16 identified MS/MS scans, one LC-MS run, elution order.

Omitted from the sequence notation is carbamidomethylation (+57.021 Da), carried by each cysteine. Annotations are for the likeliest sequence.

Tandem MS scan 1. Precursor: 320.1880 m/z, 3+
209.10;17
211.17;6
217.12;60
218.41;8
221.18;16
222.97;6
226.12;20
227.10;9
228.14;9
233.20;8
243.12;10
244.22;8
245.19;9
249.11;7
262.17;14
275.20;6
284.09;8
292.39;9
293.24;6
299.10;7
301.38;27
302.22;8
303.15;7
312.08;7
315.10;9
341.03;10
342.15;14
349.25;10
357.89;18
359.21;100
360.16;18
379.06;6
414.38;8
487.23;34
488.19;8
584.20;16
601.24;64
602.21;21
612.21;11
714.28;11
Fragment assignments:
  262.17 y2 +SR
  359.21 y3 +P
  487.23 y4 +K
  601.24 y5 +N
  301.38 y5²⁺
  714.28 y6 +I
  357.89 y6²⁺
  414.38 y7²⁺ +I
  245.19 b2 +MI
  342.15 y3-NH3
  217.12 a2
  360.16 y3 iso1
  488.19 y4 iso1
  602.21 y5 iso1
Putative IDs:
1. MIINKPSR (0.99)
Monoisotopic mass: 957.5430 Da; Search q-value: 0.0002; Observed mass: 957.542 Da; Order not fixed by the main ion series: S7-R8

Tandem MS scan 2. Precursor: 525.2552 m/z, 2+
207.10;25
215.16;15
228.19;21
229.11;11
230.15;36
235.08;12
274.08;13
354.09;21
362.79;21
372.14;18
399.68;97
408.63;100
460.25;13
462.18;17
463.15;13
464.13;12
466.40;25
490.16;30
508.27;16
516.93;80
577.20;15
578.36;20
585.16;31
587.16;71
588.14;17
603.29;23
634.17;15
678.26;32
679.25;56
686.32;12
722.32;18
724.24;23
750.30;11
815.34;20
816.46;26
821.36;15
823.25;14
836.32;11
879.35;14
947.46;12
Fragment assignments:
  462.18 y4
  577.20 y5 +D
  678.26 y6 +T
  815.34 y7 +H
  408.63 y7²⁺
  235.08 b2 +SF
  372.14 b3 +H
  354.09 b3-H2O
  207.10 a2
Putative IDs:
1. SFHTDLSSR (0.99)
Monoisotopic mass: 1048.4938 Da; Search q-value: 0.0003; Observed mass: 1048.496 Da; Order not fixed by the main ion series: S1-F2, L6-R9

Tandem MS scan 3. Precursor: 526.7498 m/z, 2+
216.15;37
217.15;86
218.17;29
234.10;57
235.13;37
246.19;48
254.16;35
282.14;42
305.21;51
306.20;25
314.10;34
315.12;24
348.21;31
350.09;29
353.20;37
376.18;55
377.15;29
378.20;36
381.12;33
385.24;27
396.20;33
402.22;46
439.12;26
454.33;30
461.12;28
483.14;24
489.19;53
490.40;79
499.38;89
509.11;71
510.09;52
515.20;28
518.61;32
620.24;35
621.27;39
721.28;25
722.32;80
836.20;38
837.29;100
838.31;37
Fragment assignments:
  234.10 y2 +SK
  305.21 y3 +A
  376.18 y4 +A
  489.19 y5 +L
  620.24 y6 +M
  721.28 y7 +T
  836.20 y8 +D
  217.15 b2 +DT
  314.10 b3-H2O
Putative IDs:
1. DTDTMLAASK (0.99)
Monoisotopic mass: 1051.4856 Da; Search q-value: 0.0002; Observed mass: 1051.485 Da; Order not fixed by the main ion series: D1-T2, S9-K10

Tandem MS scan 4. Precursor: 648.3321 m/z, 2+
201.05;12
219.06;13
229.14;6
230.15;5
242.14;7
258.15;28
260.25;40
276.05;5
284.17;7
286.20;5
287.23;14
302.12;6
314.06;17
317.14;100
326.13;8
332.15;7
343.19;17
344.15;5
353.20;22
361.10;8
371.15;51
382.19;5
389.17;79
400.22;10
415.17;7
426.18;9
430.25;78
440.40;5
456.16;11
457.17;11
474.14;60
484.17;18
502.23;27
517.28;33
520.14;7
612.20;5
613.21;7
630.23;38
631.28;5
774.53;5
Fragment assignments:
  502.23 b4
  371.15 b3-H2O
  484.17 b4-H2O
  613.21 b5-H2O
  361.10 a3
  260.25 y2 or b2
  389.17 y3 or b3
Putative IDs:
1. MKEIEFEEIK (0.90)
Monoisotopic mass: 1294.6479 Da; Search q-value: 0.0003; Observed mass: 1294.650 Da; Order not fixed by the main ion series: M1-I4, E5-K10

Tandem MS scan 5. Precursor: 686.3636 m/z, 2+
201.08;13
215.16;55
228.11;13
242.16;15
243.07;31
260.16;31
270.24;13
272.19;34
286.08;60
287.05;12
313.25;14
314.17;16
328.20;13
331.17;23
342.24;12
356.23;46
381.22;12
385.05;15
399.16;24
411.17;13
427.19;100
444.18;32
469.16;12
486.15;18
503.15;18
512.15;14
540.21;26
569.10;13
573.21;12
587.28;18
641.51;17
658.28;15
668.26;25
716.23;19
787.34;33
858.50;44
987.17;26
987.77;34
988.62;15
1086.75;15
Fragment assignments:
  503.15 y4
  716.23 y6 +NV
  787.34 y7 +A
  858.50 y8 +A
  987.77 y9 +E
  1086.75 y10 +V
  215.16 b2 +DV
  286.08 b3 +A
  385.05 b4 +V
  270.24 y2-H2O
  399.16 y3-NH3
  486.15 a5 or y4-NH3
  988.62 y9 iso1
Putative IDs:
1. DVAVEAANVSQIR (0.99)
Monoisotopic mass: 1370.7154 Da; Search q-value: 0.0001; Observed mass: 1370.713 Da; Order not fixed by the main ion series: D1-V2, N8-V9, S10-R13

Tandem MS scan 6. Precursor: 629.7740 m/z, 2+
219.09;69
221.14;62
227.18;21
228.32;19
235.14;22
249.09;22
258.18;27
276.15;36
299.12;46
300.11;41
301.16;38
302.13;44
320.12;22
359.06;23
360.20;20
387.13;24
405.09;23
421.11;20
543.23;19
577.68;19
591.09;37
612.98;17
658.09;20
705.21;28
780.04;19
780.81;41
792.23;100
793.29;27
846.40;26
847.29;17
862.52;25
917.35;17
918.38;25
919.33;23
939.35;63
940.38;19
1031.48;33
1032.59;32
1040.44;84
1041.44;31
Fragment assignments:
  276.15 y2 +EK
  405.09 y3 +E
  591.09 y4 +W
  705.21 y5 +N
  792.23 y6 +S
  939.35 y7 +F
  1040.44 y8 +T
  219.09 b2 +SM
  320.12 b3 +T
  387.13 y3-H2O
  302.13 b3-H2O
  793.29 y6 iso1
  940.38 y7 iso1
  1041.44 y8 iso1
Putative IDs:
1. SMTFSNWEEK (0.99)
Monoisotopic mass: 1257.5336 Da; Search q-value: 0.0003; Observed mass: 1257.533 Da; Order not fixed by the main ion series: S1-M2, E9-K10

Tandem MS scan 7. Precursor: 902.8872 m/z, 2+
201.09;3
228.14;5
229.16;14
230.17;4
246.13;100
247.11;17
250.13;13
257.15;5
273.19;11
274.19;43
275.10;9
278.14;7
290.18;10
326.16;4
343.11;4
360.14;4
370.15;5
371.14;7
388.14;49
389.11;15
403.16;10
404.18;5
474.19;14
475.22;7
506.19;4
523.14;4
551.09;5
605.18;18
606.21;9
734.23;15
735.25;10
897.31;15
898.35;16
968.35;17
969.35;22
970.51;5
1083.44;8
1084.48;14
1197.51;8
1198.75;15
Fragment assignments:
  290.18 y2 +DR
  403.16 y3 +L
  474.19 y4 +A
  605.18 y5 +M
  734.23 y6 +E
  897.31 y7 +Y
  968.35 y8 +A
  1083.44 y9 +D
  1197.51 y10 +N
  274.19 b2 +CL
  388.14 b3 +N
  551.09 b4 +Y
  370.15 b3-H2O
  371.14 b3-NH3
  246.13 a2
  360.14 a3
  523.14 a4
  389.11 b3 iso1
  606.21 y5 iso1
  735.25 y6 iso1
Putative IDs:
1. CLNYGNDAYEMALDR (0.99)
Monoisotopic mass: 1803.7556 Da; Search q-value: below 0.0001; Observed mass: 1803.760 Da; Order not fixed by the main ion series: C1-L2, D14-R15

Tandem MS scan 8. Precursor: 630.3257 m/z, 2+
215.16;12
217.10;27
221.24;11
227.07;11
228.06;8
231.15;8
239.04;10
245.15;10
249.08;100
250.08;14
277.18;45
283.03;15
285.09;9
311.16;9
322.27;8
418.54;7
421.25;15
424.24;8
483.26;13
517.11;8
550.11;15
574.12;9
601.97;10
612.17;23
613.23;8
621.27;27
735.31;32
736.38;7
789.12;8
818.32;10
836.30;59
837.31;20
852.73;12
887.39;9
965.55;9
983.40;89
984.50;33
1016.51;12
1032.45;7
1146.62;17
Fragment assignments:
  322.27 y2 +FR
  421.25 y3 +V
  550.11 y4 +E
  311.16 y5²⁺ +A
  735.31 y6 +N
  836.30 y7 +T
  418.54 y7²⁺
  983.40 y8 +F
  1146.62 y9 +Y
  574.12 y9²⁺
  277.18 b2 +LY
  424.24 b3 +F
  818.32 y7-H2O
  483.26 y8-H2O²⁺
  249.08 a2
  736.38 y6 iso1
  837.31 y7 iso1
  984.50 y8 iso1
Putative IDs:
1. LYFTNAEVFR (0.99)
Monoisotopic mass: 1258.6346 Da; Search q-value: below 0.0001; Observed mass: 1258.637 Da; Order not fixed by the main ion series: F9-R10

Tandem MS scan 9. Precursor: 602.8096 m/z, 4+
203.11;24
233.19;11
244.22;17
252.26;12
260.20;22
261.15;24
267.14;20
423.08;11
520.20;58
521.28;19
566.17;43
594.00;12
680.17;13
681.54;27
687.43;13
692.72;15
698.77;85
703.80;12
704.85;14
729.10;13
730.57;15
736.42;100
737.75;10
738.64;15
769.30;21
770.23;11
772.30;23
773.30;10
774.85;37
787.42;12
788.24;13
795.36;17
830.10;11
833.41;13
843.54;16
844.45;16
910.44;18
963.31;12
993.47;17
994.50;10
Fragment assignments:
  260.20 y2 +IK
  423.08 y3 +Y
  520.20 y4 +P
  833.41 y7 +TLV
  566.17 y9²⁺ +HC
  703.80 y11²⁺ +YI
  769.30 y12²⁺ +M
  698.77 y17³⁺
  736.42 y18³⁺ +I
  774.85 y19³⁺ +D
  203.11 b2 +SD
  772.30 b7
  788.24 b13²⁺
  993.47 y8 or b17²⁺
  521.28 y4 iso1
  773.30 b7 iso1
Putative IDs:
1. SDIGRENVMYIHCTLVPYIK (0.99)
Monoisotopic mass: 2407.2028 Da; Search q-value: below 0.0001; Observed mass: 2407.209 Da; Order not fixed by the main ion series: G4-N7, Y10-I11, H12-C13, T14-V16, I19-K20

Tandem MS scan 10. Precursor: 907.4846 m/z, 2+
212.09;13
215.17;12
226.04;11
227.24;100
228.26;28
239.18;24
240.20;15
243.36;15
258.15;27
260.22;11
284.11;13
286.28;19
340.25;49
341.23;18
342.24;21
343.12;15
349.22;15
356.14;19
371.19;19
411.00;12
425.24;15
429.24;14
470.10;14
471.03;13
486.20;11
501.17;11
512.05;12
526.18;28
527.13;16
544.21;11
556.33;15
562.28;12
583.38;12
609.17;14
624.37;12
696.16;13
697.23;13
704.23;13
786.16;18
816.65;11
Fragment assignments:
  260.22 y2 +IK
  526.18 y4 +HE
  227.24 b2 +LL
  340.25 b3 +L
  371.19 y3-H2O
  425.24 a4
Putative IDs:
1. LLLIEDDESLFHEIK (0.90)
Monoisotopic mass: 1812.9509 Da; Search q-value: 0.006; Observed mass: 1812.955 Da; Order not fixed by the main ion series: I4-F11, H12-E13, I14-K15

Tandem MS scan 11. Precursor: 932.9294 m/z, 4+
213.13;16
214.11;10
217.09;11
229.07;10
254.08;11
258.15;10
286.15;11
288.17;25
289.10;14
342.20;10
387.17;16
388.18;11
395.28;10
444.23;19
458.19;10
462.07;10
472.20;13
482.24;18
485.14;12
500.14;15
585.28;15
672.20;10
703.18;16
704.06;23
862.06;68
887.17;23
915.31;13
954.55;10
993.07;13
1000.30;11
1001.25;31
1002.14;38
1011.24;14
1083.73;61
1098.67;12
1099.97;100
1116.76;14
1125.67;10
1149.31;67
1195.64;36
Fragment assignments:
  444.23 y3 +LRR
  395.28 y6²⁺ +DDD
  1195.64 y9 +CMD
  1000.30 y16²⁺
  286.15 b3 +DGI
  482.24 b5 +PV
  258.15 a3
  887.17 y14²⁺ or y7-NH3
Putative IDs:
1. DGIPVGCAVEMIHTYSLIHDDLPCMDDDDLRR (0.90)
Monoisotopic mass: 3727.6739 Da; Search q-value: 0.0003; Observed mass: 3727.688 Da; Order not fixed by the main ion series: D1-I3, P4-V5, G6-S16, L17-P23, C24-D26, L30-R32

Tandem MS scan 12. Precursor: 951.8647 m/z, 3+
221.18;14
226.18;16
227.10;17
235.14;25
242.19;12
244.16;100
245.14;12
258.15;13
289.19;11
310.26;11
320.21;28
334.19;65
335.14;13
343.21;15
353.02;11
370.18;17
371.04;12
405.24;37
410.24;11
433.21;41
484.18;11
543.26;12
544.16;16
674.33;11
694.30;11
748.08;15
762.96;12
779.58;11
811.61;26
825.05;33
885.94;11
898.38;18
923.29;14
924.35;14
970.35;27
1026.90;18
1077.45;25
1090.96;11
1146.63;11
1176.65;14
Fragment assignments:
  244.16 y2 +PK
  343.21 y3 +V
  543.26 y5 +SL
  898.38 y8 +QNI
  694.30 y12²⁺
  762.96 y13²⁺ +H
  811.61 y14²⁺ +P
  970.35 y17²⁺ +GLF
  1026.90 y18²⁺ +I
  334.19 b3 +IGY
  433.21 b4 +V
  674.33 b6 +IQ
  226.18 y2-H2O
  227.10 y2-NH3
  405.24 a4
Putative IDs:
1. IGYVIQQIGLFPHM(ox)TIQQNISLVPK (0.99)
Monoisotopic mass: 2852.5623 Da; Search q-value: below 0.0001; Observed mass: 2852.572 Da; Order not fixed by the main ion series: I1-Y3, I5-Q6, G9-F11, M14-Q17, Q18-I20, S21-L22, P24-K25

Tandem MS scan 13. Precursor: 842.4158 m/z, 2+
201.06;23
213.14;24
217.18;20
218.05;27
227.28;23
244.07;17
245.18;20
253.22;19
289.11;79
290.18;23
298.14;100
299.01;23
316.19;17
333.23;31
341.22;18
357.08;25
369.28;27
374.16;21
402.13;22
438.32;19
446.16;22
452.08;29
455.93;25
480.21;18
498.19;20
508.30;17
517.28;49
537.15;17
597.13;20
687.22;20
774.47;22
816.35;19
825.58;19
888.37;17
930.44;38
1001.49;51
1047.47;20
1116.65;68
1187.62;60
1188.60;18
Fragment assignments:
  825.58 y8
  218.05 b2 +GC
  289.11 b3 +A
  402.13 b4 +L
  374.16 a4
  537.15 a5
Putative IDs:
1. GCALYFFDGGHILTL (0.90)
Monoisotopic mass: 1682.8127 Da; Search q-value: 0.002; Observed mass: 1682.817 Da; Order not fixed by the main ion series: G1-C2, Y5-F7, D8-L15

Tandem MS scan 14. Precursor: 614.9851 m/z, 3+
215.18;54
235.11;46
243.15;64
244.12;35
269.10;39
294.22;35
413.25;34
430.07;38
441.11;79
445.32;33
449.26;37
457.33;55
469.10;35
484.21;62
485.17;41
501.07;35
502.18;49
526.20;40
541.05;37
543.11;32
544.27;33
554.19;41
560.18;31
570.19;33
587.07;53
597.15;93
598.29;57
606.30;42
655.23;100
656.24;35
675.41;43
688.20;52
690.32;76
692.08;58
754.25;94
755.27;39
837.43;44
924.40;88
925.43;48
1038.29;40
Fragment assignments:
  441.11 y3 +FFK
  554.19 y4 +I
  655.23 y5 +T
  754.25 y6 +V
  656.24 y5 iso1
  755.27 y6 iso1
Putative IDs:
1. ANGAGFGADTNIVTIFFK (0.90)
Monoisotopic mass: 1841.9312 Da; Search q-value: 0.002; Observed mass: 1841.933 Da; Order not fixed by the main ion series: A1-I12, F16-K18

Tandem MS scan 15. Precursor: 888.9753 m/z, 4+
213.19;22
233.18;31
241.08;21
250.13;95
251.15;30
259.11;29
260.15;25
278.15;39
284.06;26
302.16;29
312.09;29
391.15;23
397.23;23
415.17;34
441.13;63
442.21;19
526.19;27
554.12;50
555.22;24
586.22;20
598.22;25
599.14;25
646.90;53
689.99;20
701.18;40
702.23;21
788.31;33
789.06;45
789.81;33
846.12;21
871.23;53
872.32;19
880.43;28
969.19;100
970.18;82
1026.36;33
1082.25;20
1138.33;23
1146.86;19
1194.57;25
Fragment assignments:
  598.22 y6
  871.23 y18²⁺
  969.19 y20²⁺ +PV
  1082.25 y22²⁺ +II
  1146.86 y23²⁺ +E
  788.31 y24³⁺ +A
  312.09 b3 +(pyro)-QAE
  441.13 b4 +E
  554.12 b5 +I
  701.18 b6 +F
  284.06 a3
  526.19 a5
  442.21 b4 iso1
  555.22 b5 iso1
  702.23 b6 iso1
Putative IDs:
1. (pyro)-QAEEIFISSTTAEIIPVVTLDGQSIGSGKPGPVTK (0.90)
Monoisotopic mass: 3551.8611 Da; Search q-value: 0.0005; Observed mass: 3551.872 Da; Order not fixed by the main ion series: Q1-E3, I7-T11, P16-V17, V18-K29, P30-K35

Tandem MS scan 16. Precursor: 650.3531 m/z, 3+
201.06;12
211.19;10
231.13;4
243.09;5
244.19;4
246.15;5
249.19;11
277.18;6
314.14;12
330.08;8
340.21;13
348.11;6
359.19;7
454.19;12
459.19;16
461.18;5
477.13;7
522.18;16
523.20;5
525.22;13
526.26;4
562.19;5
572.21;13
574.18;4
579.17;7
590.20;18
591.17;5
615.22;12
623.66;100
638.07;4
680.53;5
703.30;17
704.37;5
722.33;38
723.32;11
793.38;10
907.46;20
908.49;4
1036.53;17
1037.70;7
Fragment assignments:
  246.15 y2 +AR
  359.19 y3 +L
  522.18 y4 +Y
  722.33 y6 +VT
  793.38 y7 +A
  907.46 y8 +N
  454.19 y8²⁺
  1036.53 y9 +E
  623.66 y11²⁺ +PI
  680.53 y12²⁺ +I
  277.18 b2 +EF
  348.11 b3 +A
  477.13 b4 +E
  590.20 b5 +L
  703.30 b6 +I
  330.08 b3-H2O
  459.19 b4-H2O
  572.21 b5-H2O
  249.19 a2
  562.19 a5
  615.22 y11-NH3²⁺ or y11-H2O²⁺
  523.20 y4 iso1
  591.17 b5 iso1
  723.32 y6 iso1
  908.49 y8 iso1
  1037.70 y9 iso1
Putative IDs:
1. EFAELIPIENAVTYLAR (0.99)
Monoisotopic mass: 1948.0306 Da; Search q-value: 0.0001; Observed mass: 1948.037 Da; Order not fixed by the main ion series: E1-F2, P7-I8, V12-T13, A16-R17

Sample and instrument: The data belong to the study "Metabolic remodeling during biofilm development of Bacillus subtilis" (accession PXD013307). Sampled organism(s): Bacillus subtilis subsp. subtilis NCIB 3610 = ATCC 6051 = DSM 10. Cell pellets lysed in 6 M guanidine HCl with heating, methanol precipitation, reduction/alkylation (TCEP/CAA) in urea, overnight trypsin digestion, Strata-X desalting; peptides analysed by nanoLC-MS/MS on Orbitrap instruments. Recorded for this sample: strain: NCIB 3610; material: pellicle biofilm cells; time: 28 h. Enzymatic digestion was performed using trypsin. Peptide fragmentation: HCD. MS2 resolution: low (0.5 m/z tolerance).